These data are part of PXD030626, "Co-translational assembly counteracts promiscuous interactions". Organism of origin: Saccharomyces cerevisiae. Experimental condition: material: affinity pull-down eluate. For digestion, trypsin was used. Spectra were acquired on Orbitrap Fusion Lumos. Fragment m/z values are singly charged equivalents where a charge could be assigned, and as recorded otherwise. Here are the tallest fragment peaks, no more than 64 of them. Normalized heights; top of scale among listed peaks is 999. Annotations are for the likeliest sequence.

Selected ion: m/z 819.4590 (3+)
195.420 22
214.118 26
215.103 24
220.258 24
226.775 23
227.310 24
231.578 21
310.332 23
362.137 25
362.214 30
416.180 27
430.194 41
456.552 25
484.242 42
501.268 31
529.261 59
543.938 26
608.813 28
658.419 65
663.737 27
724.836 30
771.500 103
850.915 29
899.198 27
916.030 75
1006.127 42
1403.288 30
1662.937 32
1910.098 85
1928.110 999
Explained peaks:
ion	m/z
y6	658.419
y7 +L	771.500
y17++	916.030
y18 +P	1928.110
b2 +VD	215.103
b4 +SN	416.180
b5 +I	529.261
y18-H2O	1910.098
a5	501.268
int(DSNI)	430.194
Best candidate: VDSNIPPATSLVIENILPSLLTK and a sodium ion in place of a proton (+21.982 Da), position not fixed by the fragments
Confidence: tentative, 40%
Competing matches: none found
Observed mass: 2455.355 Da